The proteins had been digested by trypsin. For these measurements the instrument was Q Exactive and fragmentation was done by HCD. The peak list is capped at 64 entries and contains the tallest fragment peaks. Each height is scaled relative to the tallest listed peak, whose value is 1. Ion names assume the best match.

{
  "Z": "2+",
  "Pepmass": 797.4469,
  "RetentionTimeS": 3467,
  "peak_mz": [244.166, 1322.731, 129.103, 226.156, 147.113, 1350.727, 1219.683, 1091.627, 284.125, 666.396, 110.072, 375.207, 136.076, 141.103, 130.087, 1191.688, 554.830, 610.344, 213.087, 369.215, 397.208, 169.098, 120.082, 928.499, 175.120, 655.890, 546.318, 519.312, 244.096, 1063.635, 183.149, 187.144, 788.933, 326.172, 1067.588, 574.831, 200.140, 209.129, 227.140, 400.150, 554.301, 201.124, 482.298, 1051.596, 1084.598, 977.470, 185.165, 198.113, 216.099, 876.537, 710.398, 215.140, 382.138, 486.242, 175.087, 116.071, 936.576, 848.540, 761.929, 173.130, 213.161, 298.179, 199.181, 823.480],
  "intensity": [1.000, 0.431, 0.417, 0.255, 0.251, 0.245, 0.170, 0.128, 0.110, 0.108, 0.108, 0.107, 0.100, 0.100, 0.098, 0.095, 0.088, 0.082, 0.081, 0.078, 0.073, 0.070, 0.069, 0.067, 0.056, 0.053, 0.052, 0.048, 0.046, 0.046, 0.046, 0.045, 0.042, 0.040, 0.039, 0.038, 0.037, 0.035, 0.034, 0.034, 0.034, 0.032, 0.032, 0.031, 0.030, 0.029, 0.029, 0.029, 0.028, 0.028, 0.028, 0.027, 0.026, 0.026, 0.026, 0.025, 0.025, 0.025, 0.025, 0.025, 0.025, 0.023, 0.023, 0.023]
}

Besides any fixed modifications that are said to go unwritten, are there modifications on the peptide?
No, there is none to report.

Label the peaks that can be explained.
147.113 y1 +K | 244.166 y2 +P | 375.207 y3 +M | 928.499 y8 | 1084.598 y9 +R | 655.890 y11(2+) +II | 761.929 y13(2+) +PD | 169.098 b2 +AP | 284.125 b3 +D | 397.208 b4 +I | 666.396 b6 +IR | 876.537 b8 +PL | 1091.627 b10 +SQ | 546.318 b10(2+) | 1219.683 b11 +Q | 610.344 b11(2+) | 1350.727 b12 +M | 129.103 y1-H2O | 130.087 y1-NH3 | 226.156 y2-H2O | 227.140 y2-NH3 | 486.242 y4-NH3 | 141.103 a2 | 369.215 a4 | 848.540 a8 | 1063.635 a10 | 1191.688 a11 | 1322.731 a12 | 788.933 precursor-NH3(2+) | 173.130 LS-CO internal | 201.124 LS internal | 213.087 PD internal | 216.099 SQ internal | 298.179 PLS internal | 326.172 PDI internal

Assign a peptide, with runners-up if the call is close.
APDIIRPLSQQMPK
Posterior probability: 99%

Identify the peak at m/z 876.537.
The m/z 876.537 peak is b8, meaning the first 8 residues (APDIIRPL), charge 1+.